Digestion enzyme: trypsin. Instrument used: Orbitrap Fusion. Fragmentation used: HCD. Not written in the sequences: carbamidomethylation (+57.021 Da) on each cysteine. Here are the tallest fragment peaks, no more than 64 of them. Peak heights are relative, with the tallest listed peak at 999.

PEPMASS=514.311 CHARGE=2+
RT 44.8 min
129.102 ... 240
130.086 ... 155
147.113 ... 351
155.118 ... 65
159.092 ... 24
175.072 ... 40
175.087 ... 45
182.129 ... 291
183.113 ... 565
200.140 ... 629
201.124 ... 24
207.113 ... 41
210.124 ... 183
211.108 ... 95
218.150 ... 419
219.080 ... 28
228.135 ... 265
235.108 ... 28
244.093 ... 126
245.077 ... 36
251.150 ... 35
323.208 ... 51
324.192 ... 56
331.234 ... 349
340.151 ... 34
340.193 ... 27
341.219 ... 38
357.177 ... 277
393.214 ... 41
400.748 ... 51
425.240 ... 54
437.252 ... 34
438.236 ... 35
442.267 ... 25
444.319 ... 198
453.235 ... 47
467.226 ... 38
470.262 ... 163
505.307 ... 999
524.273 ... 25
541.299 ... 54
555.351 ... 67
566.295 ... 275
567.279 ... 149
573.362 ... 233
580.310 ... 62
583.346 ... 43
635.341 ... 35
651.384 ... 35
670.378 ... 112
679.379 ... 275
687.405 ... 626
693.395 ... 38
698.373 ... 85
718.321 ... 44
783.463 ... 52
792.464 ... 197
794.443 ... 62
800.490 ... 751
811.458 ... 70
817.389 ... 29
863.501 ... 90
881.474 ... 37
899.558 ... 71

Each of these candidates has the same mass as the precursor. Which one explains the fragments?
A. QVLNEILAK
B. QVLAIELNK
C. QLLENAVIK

Result: A, QVLNEILAK. Totals of matched b and y ions: 11 for A, 7 for B and 2 for C.

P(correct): 0.99
Labelled peaks: {"129.102": "y1-H2O", "130.086": "y1-NH3", "147.113": "y1", "200.140": "a2", "201.124": "y2-NH3", "210.124": "b2-H2O", "211.108": "b2-NH3", "218.150": "y2", "228.135": "b2", "244.093": "int NE", "323.208": "b3-H2O", "324.192": "b3-NH3", "331.234": "y3", "341.219": "b3", "357.177": "int LNE", "400.748": "y7^2+", "437.252": "b4-H2O", "438.236": "b4-NH3", "444.319": "y4", "470.262": "int LNEI", "505.307": "precursor-H2O^2+", "555.351": "y5-H2O", "566.295": "b5-H2O", "567.279": "b5-NH3", "573.362": "y5", "670.378": "y6-NH3", "679.379": "b6-H2O", "687.405": "y6", "783.463": "y7-NH3", "792.464": "b7-H2O", "800.490": "y7", "863.501": "b8-H2O", "899.558": "y8"}